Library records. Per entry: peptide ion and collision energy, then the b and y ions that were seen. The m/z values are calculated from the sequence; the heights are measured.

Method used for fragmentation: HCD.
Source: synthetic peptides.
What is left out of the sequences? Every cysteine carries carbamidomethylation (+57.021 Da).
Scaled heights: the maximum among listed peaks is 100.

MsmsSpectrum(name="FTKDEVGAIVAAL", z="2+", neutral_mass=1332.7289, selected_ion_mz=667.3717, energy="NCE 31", mzs=[132.102, 203.139, 249.123, 274.176, 373.245, 377.218, 424.711, 481.253, 492.245, 530.787, 566.306, 621.288, 720.356, 777.378, 848.415, 961.499, 1060.567, 1085.620, 1131.604, 1202.642], intensities=[24, 54, 4, 12, 6, 4, 23, 57, 5, 33, 8, 3, 12, 5, 78, 100, 19, 3, 12, 4], assignment=["y(1)", "y(2)", "b(2)", "y(3)", "y(4)", "b(3)", "b(8)++", "b(9)++", "b(4)", "b(10)++", "b(11)++", "b(5)", "b(6)", "b(7)", "b(8)", "b(9)", "b(10)", "y(11)", "b(11)", "b(12)"])

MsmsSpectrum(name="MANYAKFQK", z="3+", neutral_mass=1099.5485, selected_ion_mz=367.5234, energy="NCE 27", mzs=[147.113, 203.085, 211.624, 275.171, 275.671, 311.190, 317.128, 392.721, 422.240, 449.743, 485.261, 550.335, 621.372, 784.435, 898.478], intensities=[37, 10, 1, 10, 1, 2, 6, 37, 46, 39, 100, 30, 59, 51, 5], assignment=["y(1)", "b(2)", "y(3)++", "y(2)", "y(4)++", "y(5)++", "b(3)", "y(6)++", "y(3)", "y(7)++", "y(8)++", "y(4)", "y(5)", "y(6)", "y(7)"])

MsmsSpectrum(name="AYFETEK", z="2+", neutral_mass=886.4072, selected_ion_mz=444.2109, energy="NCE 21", mzs=[147.113, 235.108, 327.161, 377.203, 382.176, 408.692, 506.246, 653.314, 816.377], intensities=[1, 35, 6, 5, 2, 10, 10, 100, 7], assignment=["y(1)", "b(2)", "y(5)++", "y(3)", "b(3)", "y(6)++", "y(4)", "y(5)", "y(6)"])

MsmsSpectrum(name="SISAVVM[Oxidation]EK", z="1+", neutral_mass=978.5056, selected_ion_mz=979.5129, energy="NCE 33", mzs=[147.113, 201.123, 276.155, 288.155, 359.193, 423.191, 458.261, 522.259, 557.329, 621.328, 692.365, 704.365, 779.397, 833.407, 892.481], intensities=[6, 14, 13, 12, 87, 65, 100, 56, 34, 13, 7, 4, 14, 2, 1], assignment=["y(1)", "b(2)", "y(2)", "b(3)", "b(4)", "y(3)", "b(5)", "y(4)", "b(6)", "y(5)", "y(6)", "b(7)", "y(7)", "b(8)", "y(8)"])

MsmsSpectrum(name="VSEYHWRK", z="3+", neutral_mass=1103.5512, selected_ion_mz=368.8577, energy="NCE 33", mzs=[147.113, 187.108, 303.214, 313.680, 395.211, 459.733, 489.293, 503.249, 626.352, 789.415, 918.458], intensities=[10, 3, 20, 72, 37, 7, 100, 34, 72, 47, 3], assignment=["y(1)", "b(2)", "y(2)", "y(4)++", "y(5)++", "y(6)++", "y(3)", "y(7)++", "y(4)", "y(5)", "y(6)"])

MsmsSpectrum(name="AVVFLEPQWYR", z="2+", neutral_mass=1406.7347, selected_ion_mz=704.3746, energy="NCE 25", mzs=[171.113, 175.119, 270.181, 338.182, 375.190, 417.250, 496.253, 524.262, 530.334, 569.788, 619.322, 652.320, 659.376, 749.373, 878.416, 991.500, 1138.568, 1237.636], intensities=[34, 3, 40, 5, 4, 17, 2, 4, 11, 7, 8, 2, 9, 100, 54, 46, 46, 13], assignment=["b(2)", "y(1)", "b(3)", "y(2)", "y(5)++", "b(4)", "y(7)++", "y(3)", "b(5)", "y(8)++", "y(9)++", "y(4)", "b(6)", "y(5)", "y(6)", "y(7)", "y(8)", "y(9)"])

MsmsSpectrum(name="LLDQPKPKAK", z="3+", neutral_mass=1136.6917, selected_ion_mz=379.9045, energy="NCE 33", mzs=[147.113, 218.150, 227.175, 334.726, 342.202, 346.245, 398.756, 443.298, 456.269, 512.811, 571.393, 668.445, 911.531], intensities=[16, 21, 4, 10, 1, 6, 3, 100, 18, 17, 10, 65, 5], assignment=["y(1)", "y(2)", "b(2)", "y(6)++", "b(3)", "y(3)", "y(7)++", "y(4)", "y(8)++", "y(9)++", "y(5)", "y(6)", "y(8)"])

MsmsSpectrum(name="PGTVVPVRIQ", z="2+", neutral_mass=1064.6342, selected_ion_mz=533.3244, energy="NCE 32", mzs=[147.076, 155.081, 256.129, 260.160, 355.198, 454.266, 612.383, 711.451, 810.520, 911.567, 968.589], intensities=[46, 18, 26, 8, 22, 7, 100, 49, 16, 12, 26], assignment=["y(1)", "b(2)", "b(3)", "y(2)", "b(4)", "b(5)", "y(5)", "y(6)", "y(7)", "y(8)", "y(9)"])